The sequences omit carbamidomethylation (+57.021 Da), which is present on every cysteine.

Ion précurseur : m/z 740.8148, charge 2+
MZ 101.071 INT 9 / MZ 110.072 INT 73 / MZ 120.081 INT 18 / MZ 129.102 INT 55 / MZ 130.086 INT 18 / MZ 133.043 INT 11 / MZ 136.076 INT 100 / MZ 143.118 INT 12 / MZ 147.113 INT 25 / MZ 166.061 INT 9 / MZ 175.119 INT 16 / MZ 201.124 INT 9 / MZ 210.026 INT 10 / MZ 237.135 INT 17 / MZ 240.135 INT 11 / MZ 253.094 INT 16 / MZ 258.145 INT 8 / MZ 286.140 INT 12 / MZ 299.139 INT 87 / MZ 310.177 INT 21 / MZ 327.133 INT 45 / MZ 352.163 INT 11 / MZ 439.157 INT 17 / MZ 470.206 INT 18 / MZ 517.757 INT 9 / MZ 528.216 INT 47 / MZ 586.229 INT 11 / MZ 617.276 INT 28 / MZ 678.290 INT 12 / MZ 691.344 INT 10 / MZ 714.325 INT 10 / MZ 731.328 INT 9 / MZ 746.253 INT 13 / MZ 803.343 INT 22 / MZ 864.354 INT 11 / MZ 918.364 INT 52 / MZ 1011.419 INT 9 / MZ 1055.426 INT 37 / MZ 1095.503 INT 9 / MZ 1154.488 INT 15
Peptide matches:
1. YYVHDADFCYK | 99%
Modified residues: only the fixed ones | Formula: C69H89N15O20S | Calculated mass: 1479.6129 Da | Error: +1.4 ppm | Cleavages seen: 8 of 10 | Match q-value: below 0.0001 | Neutral mass: 1479.615 Da | Residues the ladder does not order: A6-D7
Interpreted peaks: 136.076 [imm. Y], 299.139 [a2], 110.072 [imm. H], 129.102 [y1-H2O], 918.364 [y7], 528.216 [y8++], 327.133 [b2], 1055.426 [y8], 617.276 [y4], 147.113 [y1], 803.343 [y6], 310.177 [y2], 130.086 [y1-NH3], 120.081 [imm. F], 470.206 [y3], 439.157 [internal-HDAD], 237.135 [internal-VH], 253.094 [internal-HD], 1154.488 [y9], 678.290 [b5], 586.229 [b9++], 133.043 [imm. C(cam)], 352.163 [internal-VHD], 864.354 [b7], 1011.419 [b8]

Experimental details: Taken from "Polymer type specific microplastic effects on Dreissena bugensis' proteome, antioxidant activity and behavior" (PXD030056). Taxonomy: Dreissena rostriformis bugensis. Sample details: material: digestive gland. Enzyme used for proteolysis: trypsin. Spectrometer: Q Exactive HF-X.